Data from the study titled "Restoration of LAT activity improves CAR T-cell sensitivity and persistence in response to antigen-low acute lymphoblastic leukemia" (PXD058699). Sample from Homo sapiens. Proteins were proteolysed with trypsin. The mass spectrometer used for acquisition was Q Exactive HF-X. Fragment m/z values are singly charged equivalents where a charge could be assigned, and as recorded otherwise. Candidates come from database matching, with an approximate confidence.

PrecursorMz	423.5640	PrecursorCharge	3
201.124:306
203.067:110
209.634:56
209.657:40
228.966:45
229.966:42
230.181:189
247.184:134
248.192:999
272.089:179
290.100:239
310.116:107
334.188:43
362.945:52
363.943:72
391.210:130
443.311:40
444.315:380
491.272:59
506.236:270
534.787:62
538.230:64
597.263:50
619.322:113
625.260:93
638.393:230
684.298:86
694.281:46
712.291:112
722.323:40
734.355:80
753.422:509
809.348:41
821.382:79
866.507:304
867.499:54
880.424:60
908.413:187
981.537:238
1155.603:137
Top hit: ISSDLDGHPVPK[+4.0251]
Chance of being right: 99%
Modified residues: a SILAC label on K12
Theoretical neutral mass: 1267.6710 Da
Mass error: -0.7 ppm
Bonds covered: 8 of 11
From protein: Transketolase (TKT, P29401)
Protein positions: 103-114
Taxon: Homo sapiens
Order not shown by the fragments: G7-H8, P9-V10, P11-K12
Fragment ions: 201.124 = b2 | 203.067 = int(SD) | 230.181 = y2-18 | 248.192 = y2 | 272.089 = int(SSD-18) | 290.100 = int(SSD) | 310.116 = int(DGH) | 334.188 = int(HPV) | 391.210 = int(GHPV) | 444.315 = y4 | 491.272 = y9(2+) | 534.787 = y10(2+) | 638.393 = y6 | 753.422 = y7 | 866.507 = y8 | 981.537 = y9 | 1155.603 = y11